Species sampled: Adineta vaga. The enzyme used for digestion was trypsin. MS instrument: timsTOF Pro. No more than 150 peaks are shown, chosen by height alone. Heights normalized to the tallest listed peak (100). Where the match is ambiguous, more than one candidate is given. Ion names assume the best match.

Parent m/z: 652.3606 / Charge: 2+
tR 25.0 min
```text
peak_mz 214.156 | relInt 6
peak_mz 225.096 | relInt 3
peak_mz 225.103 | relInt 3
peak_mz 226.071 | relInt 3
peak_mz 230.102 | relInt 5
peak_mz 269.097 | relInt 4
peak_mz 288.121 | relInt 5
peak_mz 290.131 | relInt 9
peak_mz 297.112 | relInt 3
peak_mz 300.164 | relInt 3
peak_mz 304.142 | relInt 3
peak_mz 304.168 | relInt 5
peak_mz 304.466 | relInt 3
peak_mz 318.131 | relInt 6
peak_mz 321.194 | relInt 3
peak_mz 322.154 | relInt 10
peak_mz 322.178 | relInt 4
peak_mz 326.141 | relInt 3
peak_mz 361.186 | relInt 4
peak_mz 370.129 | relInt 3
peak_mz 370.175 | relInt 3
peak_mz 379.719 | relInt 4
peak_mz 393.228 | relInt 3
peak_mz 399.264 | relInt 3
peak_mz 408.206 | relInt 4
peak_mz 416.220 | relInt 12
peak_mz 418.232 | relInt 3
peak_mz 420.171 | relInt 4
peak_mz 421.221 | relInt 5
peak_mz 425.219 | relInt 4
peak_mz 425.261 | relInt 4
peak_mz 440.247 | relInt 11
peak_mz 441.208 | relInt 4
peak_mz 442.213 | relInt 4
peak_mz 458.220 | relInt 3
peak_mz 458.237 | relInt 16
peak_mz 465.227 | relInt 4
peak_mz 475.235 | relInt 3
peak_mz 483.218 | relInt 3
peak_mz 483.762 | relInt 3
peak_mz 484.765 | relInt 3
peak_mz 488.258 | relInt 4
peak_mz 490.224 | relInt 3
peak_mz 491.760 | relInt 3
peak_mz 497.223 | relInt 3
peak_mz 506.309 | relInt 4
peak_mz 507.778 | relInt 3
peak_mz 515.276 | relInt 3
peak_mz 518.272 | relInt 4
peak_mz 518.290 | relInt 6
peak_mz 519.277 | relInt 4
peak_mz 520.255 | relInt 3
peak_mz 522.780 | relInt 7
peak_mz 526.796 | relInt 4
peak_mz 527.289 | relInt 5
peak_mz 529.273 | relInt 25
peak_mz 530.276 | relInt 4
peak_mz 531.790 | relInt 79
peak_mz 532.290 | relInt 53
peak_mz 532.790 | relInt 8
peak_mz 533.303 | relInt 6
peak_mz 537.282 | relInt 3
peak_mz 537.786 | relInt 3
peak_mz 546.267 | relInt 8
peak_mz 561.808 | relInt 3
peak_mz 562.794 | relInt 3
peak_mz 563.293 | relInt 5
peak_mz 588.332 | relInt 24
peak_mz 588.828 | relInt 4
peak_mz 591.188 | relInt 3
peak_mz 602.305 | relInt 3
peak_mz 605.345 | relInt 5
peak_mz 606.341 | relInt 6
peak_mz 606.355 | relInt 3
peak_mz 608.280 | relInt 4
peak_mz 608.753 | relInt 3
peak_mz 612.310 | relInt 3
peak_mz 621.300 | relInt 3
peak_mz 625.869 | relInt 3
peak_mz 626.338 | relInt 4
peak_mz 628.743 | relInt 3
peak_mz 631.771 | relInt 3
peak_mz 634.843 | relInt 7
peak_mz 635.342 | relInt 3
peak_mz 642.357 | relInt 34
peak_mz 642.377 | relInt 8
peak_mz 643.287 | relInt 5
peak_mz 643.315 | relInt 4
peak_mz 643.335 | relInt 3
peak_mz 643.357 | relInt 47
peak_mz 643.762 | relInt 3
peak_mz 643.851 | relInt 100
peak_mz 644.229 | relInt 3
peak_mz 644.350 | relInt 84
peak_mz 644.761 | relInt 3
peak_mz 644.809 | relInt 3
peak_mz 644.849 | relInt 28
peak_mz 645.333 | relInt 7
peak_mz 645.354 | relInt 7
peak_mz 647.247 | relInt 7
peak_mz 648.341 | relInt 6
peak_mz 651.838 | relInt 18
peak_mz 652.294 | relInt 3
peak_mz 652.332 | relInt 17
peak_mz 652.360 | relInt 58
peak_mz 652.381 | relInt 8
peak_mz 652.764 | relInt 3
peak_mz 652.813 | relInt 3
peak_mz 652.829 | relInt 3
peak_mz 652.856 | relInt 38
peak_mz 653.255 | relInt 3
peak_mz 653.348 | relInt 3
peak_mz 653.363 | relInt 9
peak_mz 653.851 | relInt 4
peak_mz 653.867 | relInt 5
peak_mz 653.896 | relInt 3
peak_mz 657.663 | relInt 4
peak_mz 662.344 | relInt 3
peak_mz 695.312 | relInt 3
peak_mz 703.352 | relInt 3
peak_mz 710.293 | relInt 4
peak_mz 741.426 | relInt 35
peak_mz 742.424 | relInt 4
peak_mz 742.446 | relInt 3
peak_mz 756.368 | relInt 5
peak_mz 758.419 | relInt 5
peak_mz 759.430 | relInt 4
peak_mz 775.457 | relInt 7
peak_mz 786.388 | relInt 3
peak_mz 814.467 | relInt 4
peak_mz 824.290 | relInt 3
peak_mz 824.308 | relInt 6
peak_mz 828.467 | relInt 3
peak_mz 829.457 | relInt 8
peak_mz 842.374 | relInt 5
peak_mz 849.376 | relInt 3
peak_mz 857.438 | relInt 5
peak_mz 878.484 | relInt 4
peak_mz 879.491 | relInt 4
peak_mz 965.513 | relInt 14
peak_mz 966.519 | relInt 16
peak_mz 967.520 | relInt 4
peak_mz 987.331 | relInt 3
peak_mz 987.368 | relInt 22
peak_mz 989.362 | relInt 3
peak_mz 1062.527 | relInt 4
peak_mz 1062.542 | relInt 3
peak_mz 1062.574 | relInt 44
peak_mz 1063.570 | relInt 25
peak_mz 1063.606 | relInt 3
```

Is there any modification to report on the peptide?
Negative.

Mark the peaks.
y3 +GER (361.186), y4 +P (458.237), y5 +A (529.273), y6 +L (642.357), y7 +V (741.426), y8 +H (878.484), y9 +S (965.513), y10 +P (1062.574), y10++ (531.790), y11++ +L (588.332), b5 (563.293), b7 +VL (775.457), y4-NH3 (441.208), y10-H2O++ (522.780), b3-H2O (321.194), b3-NH3 (322.178), b5-NH3 (546.267), b6-NH3 (645.333), b7-NH3 (758.419), b7-NH3++ (379.719), b8-H2O (828.467), b8-NH3 (829.457), a2 (214.156), parent-H2O++ (643.357), parent-NH3++ (643.851), parent++ (652.360), internal-PSH-H2O (304.142), internal-PSH (322.154), internal-PSHV (421.221), internal-PSHVLA (605.345), y5 isotope (530.276), y10++ isotope (532.290), y10++ 2nd isotope (532.790), y11++ isotope (588.828), parent-NH3++ isotope (644.350), parent-NH3++ 2nd isotope (644.849), parent-NH3++ 3rd isotope (645.354), y7 isotope (742.424), y8 isotope (879.491), y9 isotope (966.519), y9 2nd isotope (967.520), y10 isotope (1063.570)

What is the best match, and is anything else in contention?
QLPSHVLAPGER
How sure: almost certain

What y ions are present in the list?
y3, y4, y5, y6, y7, y8, y9, y10 and y11.

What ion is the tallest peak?
That peak, m/z 643.851, is parent-NH3++: the whole peptide after loss of ammonia.

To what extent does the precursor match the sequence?
The expected m/z is 652.3595, making the error +1.7 ppm.

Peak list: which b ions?
b5 and b7.